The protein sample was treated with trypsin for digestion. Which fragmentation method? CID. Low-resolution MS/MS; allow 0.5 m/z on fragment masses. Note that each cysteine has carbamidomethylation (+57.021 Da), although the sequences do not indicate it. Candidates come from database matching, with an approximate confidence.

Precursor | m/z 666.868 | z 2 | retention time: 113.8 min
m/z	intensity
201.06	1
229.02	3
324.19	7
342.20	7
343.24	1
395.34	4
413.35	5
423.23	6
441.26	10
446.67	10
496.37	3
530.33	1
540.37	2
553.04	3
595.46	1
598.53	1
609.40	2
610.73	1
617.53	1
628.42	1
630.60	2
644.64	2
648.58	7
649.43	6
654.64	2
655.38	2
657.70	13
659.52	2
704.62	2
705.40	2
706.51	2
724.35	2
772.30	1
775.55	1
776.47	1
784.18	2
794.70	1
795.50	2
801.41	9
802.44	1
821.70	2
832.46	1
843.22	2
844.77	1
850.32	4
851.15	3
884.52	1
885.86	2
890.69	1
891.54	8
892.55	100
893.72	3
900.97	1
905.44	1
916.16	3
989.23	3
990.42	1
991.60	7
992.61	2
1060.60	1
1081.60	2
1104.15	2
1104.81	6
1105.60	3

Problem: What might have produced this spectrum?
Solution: EVLVPWEDLPK(+8), firm, 99%

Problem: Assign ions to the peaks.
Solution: 229.02: b2, 324.19: b3-H2O, 342.20: b3, 413.35: a4, 423.23: b4-H2O, 441.26: b4, 446.67: y7++, 496.37: y8++, 553.04: y9++, 657.70: precursor-H2O++, 795.50: y6, 892.55: y7, 893.72: y7 isotope, 991.60: y8, 992.61: y8 isotope, 1104.81: y9

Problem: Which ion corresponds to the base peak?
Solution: Ion y7 is the peak at m/z 892.55: the last 7 residues (PWEDLPK), charge 1+.

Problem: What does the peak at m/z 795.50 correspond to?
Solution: m/z 795.50 is labelled y6, which refers to the last 6 residues (WEDLPK), charge 1+.